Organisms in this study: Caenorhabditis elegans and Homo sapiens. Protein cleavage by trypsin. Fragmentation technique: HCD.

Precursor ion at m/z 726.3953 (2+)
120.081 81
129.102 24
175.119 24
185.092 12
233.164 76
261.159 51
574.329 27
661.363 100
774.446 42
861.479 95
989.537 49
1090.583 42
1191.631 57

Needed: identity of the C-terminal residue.
Arginine, i.e. R.

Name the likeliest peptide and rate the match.
IFTTQSISGTGALR
Confidence: 99%
Alternatives: n/a

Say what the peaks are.
120.081	imm(F)
175.119	y1
233.164	a2
261.159	b2
574.329	y6
661.363	y7
774.446	y8
861.479	y9
989.537	y10
1090.583	y11
1191.631	y12

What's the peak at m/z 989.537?
m/z 989.537 is y10: the last 10 residues (QSISGTGALR), charge 1+.

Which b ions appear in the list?
b2.

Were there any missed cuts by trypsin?
Count: 0.